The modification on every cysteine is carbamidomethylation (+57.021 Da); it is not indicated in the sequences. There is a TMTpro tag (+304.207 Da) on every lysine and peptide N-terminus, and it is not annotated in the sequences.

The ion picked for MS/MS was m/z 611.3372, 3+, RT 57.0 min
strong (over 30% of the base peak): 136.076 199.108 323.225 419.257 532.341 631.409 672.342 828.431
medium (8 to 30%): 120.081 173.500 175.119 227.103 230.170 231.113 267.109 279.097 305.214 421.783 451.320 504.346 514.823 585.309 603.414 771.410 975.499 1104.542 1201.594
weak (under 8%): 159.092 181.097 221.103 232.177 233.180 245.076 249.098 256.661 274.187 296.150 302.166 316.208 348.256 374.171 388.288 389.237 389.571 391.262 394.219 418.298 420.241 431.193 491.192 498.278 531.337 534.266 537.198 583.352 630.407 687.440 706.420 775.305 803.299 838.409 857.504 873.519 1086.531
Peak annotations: imm. F 120.081; y1 175.119; PE-CO internal 199.108; PE internal 227.103; y2 274.187; intact tag 305.214; PEF internal 374.171; a1 391.262; y3-NH3 394.219; b1 419.257; PEFG internal 431.193; y4 498.278; a2 504.346; b2 532.341; y5 585.309; a3 603.414; b3 631.409; y6 672.342; y7 771.410; y8 828.431; b5 857.504; y9 975.499; y10-H2O 1086.531; y10 1104.542; y11 1201.594
Rank 1: NLVPEFGVSSSHVR
Match probability: 0.99
Mods: only the fixed ones | Formula: C75[13C]7H131N21[15N]2O24 | Intensity explained: 65% | Bonds covered: 12 of 13 | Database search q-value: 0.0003

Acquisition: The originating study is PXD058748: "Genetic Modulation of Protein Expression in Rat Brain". organism=Rattus norvegicus. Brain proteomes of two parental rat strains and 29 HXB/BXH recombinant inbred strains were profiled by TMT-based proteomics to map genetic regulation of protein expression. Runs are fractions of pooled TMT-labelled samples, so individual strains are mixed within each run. The peptides result from digestion with trypsin. Instrument used: Orbitrap Fusion. Fragmentation used: HCD.